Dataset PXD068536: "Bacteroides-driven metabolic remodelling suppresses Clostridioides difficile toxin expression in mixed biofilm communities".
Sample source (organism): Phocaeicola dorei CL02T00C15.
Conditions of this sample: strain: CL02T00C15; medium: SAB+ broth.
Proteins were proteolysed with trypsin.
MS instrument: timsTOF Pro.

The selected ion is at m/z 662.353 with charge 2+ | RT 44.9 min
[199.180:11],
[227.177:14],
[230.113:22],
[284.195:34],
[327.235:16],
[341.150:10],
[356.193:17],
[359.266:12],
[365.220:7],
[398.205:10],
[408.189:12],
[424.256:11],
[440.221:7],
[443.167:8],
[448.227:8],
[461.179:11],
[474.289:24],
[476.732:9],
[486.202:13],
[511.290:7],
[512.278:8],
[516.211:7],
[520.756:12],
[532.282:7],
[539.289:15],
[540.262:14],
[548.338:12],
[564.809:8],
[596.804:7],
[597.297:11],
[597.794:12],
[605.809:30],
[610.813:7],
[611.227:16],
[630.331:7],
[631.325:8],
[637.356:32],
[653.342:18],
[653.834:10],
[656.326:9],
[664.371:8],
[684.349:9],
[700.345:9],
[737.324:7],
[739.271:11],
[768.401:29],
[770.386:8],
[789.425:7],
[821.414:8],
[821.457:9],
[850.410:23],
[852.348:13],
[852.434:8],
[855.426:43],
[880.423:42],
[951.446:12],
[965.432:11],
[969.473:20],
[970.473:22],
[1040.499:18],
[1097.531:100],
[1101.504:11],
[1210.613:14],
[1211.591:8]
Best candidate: ILGANSMYDIVK - 99%
PTMs: none | Molecular formula: C59H98N14O18S | Calculated monoisotopic mass: 1322.6904 Da | Cleavages seen: 9 of 11 | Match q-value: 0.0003 | Order taken from the database: I10-K12
Explained peaks: 359.27 is y3 | 474.29 is y4 | 637.36 is y5 | 768.40 is y6 | 855.43 is y7 | 969.47 is y8 | 1040.50 is y9 | 520.76 is y9++ | 1097.53 is y10 | 1210.61 is y11 | 605.81 is y11++ | 227.18 is b2 | 284.20 is b3 | 850.41 is b8 | 965.43 is b9 | 951.45 is y8-H2O | 476.73 is y8-NH3++ | 540.26 is y10-H2O++ | 596.80 is y11-H2O++ | 597.30 is y11-NH3++ | 539.29 is b6-NH3 | 199.18 is a2 | 653.34 is prec-H2O++ | 653.83 is prec-NH3++ | 356.19 is internal LGAN | 597.79 is y11-NH3++ iso1 | 970.47 is y8 iso1